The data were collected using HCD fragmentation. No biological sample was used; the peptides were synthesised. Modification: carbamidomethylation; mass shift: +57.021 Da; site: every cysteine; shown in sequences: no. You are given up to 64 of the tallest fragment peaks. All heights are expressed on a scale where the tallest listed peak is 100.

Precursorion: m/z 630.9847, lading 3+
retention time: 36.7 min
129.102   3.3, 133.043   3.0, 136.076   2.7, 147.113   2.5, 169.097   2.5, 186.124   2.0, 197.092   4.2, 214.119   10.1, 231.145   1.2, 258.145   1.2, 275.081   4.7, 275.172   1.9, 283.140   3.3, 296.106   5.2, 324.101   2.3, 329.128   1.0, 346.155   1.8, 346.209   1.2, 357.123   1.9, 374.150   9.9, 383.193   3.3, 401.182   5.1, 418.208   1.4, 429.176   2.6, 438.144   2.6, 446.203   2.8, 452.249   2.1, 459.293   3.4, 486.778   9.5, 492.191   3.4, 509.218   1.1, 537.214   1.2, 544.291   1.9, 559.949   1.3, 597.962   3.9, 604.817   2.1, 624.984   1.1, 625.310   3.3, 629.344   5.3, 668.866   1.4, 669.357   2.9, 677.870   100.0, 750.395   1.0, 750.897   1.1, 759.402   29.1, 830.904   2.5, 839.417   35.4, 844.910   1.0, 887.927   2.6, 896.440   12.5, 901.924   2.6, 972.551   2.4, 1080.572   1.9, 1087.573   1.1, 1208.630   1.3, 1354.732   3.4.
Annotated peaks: 147.113 -> y1, 275.172 -> y2, 346.209 -> y3, 459.293 -> y4, 972.551 -> y8, 486.778 -> y8 2+, 1087.573 -> y9, 544.291 -> y9 2+, 629.344 -> y11 2+, 1354.732 -> y12, 677.870 -> y12 2+, 759.402 -> y13 2+, 839.417 -> y14 2+, 559.949 -> y14 3+, 896.440 -> y15 2+, 597.962 -> y15 3+, 214.119 -> b2, 374.150 -> b3, 537.214 -> b4, 129.102 -> y1-H2O, 258.145 -> y2-NH3, 668.866 -> y12-H2O 2+, 669.357 -> y12-NH3 2+, 750.395 -> y13-H2O 2+, 830.904 -> y14-NH3 2+, 887.927 -> y15-NH3 2+, 197.092 -> b2-NH3, 357.123 -> b3-NH3, 186.124 -> a2, 346.155 -> a3, 509.218 -> a4, 624.984 -> parent-H2O 3+, 625.310 -> parent-NH3 3+, 275.081 -> internal-NC, 296.106 -> internal-CY-CO, 324.101 -> internal-CY, 383.193 -> internal-PGID, 438.144 -> internal-NCY, 133.043 -> imm C(cam), 136.076 -> imm Y, 750.897 -> y13-H2O 2+ isotope
Assignment: VNCYPGIDIREDLAQK 0.99
Mods: only the fixed ones; Calculated monoisotopic mass: 1889.9305 Da; Matched intensity: 89%; Observed mass: 1889.932 Da